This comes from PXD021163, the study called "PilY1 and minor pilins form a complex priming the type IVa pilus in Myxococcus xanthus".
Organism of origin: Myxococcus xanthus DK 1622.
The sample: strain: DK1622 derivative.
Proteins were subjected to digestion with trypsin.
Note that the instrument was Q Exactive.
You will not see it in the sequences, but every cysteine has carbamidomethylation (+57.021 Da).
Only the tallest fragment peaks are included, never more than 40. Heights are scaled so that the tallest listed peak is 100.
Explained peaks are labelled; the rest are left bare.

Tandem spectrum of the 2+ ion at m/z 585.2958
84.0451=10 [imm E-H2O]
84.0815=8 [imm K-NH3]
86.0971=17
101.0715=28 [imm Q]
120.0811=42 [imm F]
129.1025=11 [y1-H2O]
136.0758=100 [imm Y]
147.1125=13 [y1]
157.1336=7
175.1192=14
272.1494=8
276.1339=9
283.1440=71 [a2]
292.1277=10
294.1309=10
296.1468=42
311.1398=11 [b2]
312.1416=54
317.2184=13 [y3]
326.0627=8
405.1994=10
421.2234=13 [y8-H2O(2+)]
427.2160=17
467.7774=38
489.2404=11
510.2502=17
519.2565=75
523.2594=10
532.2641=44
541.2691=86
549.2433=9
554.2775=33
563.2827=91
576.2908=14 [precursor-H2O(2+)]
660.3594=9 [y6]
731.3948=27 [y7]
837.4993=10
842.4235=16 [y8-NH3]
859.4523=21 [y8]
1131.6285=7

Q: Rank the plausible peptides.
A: {"YFQADVEAVK": 0.99}